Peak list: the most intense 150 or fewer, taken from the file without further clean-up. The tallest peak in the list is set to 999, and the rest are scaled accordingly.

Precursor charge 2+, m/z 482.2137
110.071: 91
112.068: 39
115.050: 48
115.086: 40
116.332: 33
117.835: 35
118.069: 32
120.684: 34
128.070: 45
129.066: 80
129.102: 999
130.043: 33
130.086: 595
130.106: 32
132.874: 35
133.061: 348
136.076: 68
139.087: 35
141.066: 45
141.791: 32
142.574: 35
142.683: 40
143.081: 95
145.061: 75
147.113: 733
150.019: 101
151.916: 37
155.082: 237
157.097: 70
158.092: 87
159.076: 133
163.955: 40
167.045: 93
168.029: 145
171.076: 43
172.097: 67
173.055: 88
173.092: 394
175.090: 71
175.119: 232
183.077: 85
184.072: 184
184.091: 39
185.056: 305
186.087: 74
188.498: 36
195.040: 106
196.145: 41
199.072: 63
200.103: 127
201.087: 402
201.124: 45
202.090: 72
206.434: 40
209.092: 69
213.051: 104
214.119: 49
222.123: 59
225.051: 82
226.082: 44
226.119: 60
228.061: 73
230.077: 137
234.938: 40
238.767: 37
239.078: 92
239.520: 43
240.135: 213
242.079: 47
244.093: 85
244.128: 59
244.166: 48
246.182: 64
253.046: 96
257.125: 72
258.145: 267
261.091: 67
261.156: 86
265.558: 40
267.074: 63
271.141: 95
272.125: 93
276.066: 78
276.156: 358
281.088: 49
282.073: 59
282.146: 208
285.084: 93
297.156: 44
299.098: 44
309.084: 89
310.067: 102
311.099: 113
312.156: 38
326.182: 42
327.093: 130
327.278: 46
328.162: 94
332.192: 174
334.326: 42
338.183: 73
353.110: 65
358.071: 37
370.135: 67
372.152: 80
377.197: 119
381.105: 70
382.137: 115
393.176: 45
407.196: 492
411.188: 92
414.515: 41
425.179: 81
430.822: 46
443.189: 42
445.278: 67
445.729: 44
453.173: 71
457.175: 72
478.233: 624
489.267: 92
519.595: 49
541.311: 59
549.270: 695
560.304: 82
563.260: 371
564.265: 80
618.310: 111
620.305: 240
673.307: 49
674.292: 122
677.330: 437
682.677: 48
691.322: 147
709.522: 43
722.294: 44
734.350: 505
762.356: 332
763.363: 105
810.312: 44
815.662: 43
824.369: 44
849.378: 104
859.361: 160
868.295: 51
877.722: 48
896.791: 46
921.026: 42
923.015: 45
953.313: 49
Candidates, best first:
- NN[Deamidated]GGAAAMEK | 0.98
Mods: deamidation on N2
Elemental formula: C37H62N12O16S
Calculated monoisotopic mass: 962.4127 Da
Intensity explained: 38%
Ion assignments:
129.102 → y1-H2O
130.086 → y1-NH3
130.106 → y1-H2O iso1
147.113 → y1
186.087 → int(GGA)
200.103 → int(GAA)
213.051 → b2-NH3
214.119 → int(AAA)
230.077 → b2
257.125 → int(GGAA)
258.145 → y2-H2O
271.141 → int(GAAA)
276.156 → y2
327.093 → b4-NH3
407.196 → y3
478.233 → y4
549.270 → y5
620.305 → y6
677.330 → y7
734.350 → y8
849.378 → y9

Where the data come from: Species: Homo sapiens. Sample conditions: clinical group: histologically normal; time: adult; material: liver; extract: basic reversed-phase peptide fractionation; method: basic reversed-phase fractionation, LTQ Orbitrap Elite; fraction: 08. The enzyme used for digestion was trypsin. Which fragmentation method? HCD.